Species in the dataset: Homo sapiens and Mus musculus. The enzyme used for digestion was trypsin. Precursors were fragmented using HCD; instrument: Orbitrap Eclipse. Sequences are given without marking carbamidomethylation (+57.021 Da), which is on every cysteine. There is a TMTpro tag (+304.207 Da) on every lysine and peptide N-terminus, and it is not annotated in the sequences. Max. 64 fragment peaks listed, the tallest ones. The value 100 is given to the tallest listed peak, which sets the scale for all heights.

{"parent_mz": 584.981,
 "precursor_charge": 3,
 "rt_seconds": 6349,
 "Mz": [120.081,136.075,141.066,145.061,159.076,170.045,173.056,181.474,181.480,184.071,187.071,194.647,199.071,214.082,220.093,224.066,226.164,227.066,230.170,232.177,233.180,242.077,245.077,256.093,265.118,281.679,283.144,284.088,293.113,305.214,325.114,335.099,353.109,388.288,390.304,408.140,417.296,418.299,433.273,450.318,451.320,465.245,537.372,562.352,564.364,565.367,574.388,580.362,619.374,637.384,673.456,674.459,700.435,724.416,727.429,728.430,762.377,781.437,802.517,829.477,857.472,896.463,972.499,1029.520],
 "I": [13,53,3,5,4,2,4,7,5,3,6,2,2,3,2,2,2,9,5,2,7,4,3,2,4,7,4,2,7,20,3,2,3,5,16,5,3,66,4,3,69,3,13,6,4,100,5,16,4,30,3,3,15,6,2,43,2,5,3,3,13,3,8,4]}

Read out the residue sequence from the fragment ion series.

The precursor has m/z 584.981 and charge 3+, which gives a neutral mass of 1751.921 Da.

We read the y series from the C-terminus, starting from water plus a proton (19.018):
y1 451.320: +432.302 = K(+304.21)
y2 580.362: +129.042 = E
y3 637.384: +57.022 = G
y4 724.416: +87.032 = S
y5 781.437: +57.021 = G
y6 896.463: +115.026 = D
Interval from the last y ion to the full peptide (MH+): 856.47 = a gap, not read here

b ladder as read from the N-terminus, with a proton (1.007) as the base:
b1 418.299: +417.292 = L/I with the terminal +304.21
b2 565.367: +147.068 = F
b3 728.430: +163.063 = Y
b4 857.472: +129.042 = E
b5 972.499: +115.027 = D
b6 1029.520: +57.021 = G

For the matched peptide, LFYEDGSGEK, the calculated mass is 1751.923 Da. Note that the steps do not separate L from I.

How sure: 0.99
What each peak is: immonium F (120.08), immonium Y (136.08), int(GS) (145.06), int(GE-CO) (159.08), int(DG) (173.06), int(GE) (187.07), y1^2 (226.16), int(ED-H2O) (227.07), int(ED) (245.08), int(YE-CO) (265.12), y2-H2O^2 (281.68), int(YE) (293.11), intact tag (305.21), a1 (390.30), int(YED) (408.14), b1 (418.30), y1 (451.32), a2 (537.37), y2-H2O (562.35), b2 (565.37), y2 (580.36), y3-H2O (619.37), y3 (637.38), a3 (700.44), y4 (724.42), b3 (728.43), y5 (781.44), a4 (829.48), b4 (857.47), y6 (896.46), b5 (972.50), b6 (1029.52)